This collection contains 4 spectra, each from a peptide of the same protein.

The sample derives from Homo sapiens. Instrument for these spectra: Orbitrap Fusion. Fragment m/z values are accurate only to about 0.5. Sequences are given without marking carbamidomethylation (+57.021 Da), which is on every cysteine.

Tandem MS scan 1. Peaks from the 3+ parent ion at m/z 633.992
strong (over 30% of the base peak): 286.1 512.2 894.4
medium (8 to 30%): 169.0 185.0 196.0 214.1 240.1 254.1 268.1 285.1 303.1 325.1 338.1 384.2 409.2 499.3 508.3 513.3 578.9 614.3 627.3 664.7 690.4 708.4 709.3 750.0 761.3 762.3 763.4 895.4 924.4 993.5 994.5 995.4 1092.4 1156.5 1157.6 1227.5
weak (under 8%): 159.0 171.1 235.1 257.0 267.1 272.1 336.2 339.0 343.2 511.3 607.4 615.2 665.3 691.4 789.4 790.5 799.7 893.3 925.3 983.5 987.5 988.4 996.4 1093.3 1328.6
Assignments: {"185.0": "y1", "214.1": "b3-H2O", "268.1": "y2-H2O", "285.1": "b4-H2O", "286.1": "y2", "303.1": "b4", "384.2": "b5-H2O", "512.2": "y4", "513.3": "y4 isotope", "578.9": "y9++", "614.3": "y10++", "627.3": "y5", "664.7": "y11++", "750.0": "y13++", "763.4": "y6", "894.4": "y7", "895.4": "y7 isotope", "993.5": "y8", "994.5": "y8 isotope", "1156.5": "y9", "1157.6": "y9 isotope", "1227.5": "y10", "1328.6": "y11"}
Sequences that fit:
1) GSSAVGLTAYVMK(+8)DPETR(+10) [99%]

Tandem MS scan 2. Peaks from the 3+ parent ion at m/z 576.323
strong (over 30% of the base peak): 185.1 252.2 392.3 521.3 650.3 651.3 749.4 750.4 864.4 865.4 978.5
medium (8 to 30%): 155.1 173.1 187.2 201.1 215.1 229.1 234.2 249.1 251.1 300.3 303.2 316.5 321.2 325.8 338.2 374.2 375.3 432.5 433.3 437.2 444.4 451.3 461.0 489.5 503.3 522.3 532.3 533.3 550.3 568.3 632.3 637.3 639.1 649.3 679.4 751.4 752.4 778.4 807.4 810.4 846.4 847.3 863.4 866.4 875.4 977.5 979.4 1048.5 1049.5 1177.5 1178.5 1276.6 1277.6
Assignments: {"173.1": "a2", "185.1": "y1", "201.1": "b2", "303.2": "y2-H2O", "321.2": "y2", "325.8": "y5++", "374.2": "y3-H2O", "375.3": "y6++ or y3-NH3", "392.3": "y3", "432.5": "b8++ or y7++", "451.3": "b4", "489.5": "y8++ or b9++", "503.3": "y4-H2O", "521.3": "y4", "522.3": "y4 isotope", "532.3": "b5-H2O", "550.3": "b5", "632.3": "y5-H2O", "639.1": "y11++", "650.3": "y5", "651.3": "y5 isotope", "679.4": "b6", "749.4": "y6", "750.4": "b7", "751.4": "b7 isotope", "807.4": "y14++", "863.4": "b8", "864.4": "y7", "865.4": "y7 isotope", "977.5": "y8", "978.5": "b9", "979.4": "b9 isotope", "1048.5": "y9", "1049.5": "y9 isotope", "1177.5": "y10", "1178.5": "y10 isotope", "1276.6": "y11", "1277.6": "y11 isotope"}
Sequences that fit:
1) LSNK(+8)VEAIDVEEAK(+8)R(+10) [99%]

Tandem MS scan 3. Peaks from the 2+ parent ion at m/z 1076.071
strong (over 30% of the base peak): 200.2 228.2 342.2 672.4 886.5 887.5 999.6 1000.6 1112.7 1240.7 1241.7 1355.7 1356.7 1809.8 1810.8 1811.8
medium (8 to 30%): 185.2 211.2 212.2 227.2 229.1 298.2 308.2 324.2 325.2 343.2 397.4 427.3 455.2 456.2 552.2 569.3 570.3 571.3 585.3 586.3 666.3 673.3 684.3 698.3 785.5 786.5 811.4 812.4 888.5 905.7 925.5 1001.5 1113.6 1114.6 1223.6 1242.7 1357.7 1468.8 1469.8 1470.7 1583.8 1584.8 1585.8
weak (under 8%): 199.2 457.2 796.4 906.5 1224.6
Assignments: {"185.2": "y1", "200.2": "a2", "211.2": "b2-NH3", "228.2": "b2", "298.2": "y2", "324.2": "b3-H2O", "325.2": "b3-NH3", "342.2": "b3", "397.4": "y3", "585.3": "y5", "586.3": "y5 isotope", "666.3": "b6-NH3", "672.4": "y6", "673.3": "y6 isotope", "785.5": "y7", "786.5": "y7 isotope", "796.4": "b7", "886.5": "y8", "887.5": "y8 isotope", "905.7": "y16++", "999.6": "y9", "1000.6": "y9 isotope", "1112.7": "y10", "1113.6": "y10 isotope", "1223.6": "y11-NH3", "1224.6": "y11-NH3 isotope", "1240.7": "y11", "1241.7": "y11 isotope", "1355.7": "y12", "1356.7": "y12 isotope", "1468.8": "y13", "1469.8": "y13 isotope", "1583.8": "y14", "1584.8": "y14 isotope", "1809.8": "y16"}
Sequences that fit:
1) NLNPEDIDQLITISGMVIR(+10) [99%]

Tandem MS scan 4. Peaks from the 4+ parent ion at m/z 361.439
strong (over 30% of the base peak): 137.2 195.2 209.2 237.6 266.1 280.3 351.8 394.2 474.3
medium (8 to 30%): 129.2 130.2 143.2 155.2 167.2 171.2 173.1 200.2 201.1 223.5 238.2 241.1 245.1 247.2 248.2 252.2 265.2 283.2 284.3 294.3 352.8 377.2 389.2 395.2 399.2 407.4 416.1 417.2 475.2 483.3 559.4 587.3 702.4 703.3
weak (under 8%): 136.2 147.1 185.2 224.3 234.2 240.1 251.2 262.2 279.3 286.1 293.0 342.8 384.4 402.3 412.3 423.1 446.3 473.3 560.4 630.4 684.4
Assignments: {"155.2": "y1", "209.2": "b3++", "237.6": "b4++", "252.2": "a2", "262.2": "b2-H2O", "265.2": "y2-H2O", "266.1": "y2-NH3", "280.3": "b2", "283.2": "y2", "294.3": "b5++", "351.8": "b6++", "389.2": "a3", "394.2": "y3-H2O", "407.4": "b7-H2O++", "412.3": "y3", "416.1": "b7++", "417.2": "b3", "446.3": "a4", "474.3": "b4", "475.2": "b4 isotope", "483.3": "y4", "559.4": "a5", "587.3": "b5", "684.4": "b6-H2O", "702.4": "b6", "703.3": "b6 isotope"}
Sequences that fit:
1) R(+10)LHGLDEEAEQK(+8) [99%]

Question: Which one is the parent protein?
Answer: DNA replication licensing factor MCM4 (MCM4, P33991).

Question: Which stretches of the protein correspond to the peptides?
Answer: NLNPEDIDQLITISGMVIR (273-291), RLHGLDEEAEQK (428-439), GSSAVGLTAYVMKDPETR (537-554), LSNKVEAIDVEEAKR (749-763).

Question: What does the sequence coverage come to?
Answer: Residue count: 64 covered of 863 total (7%).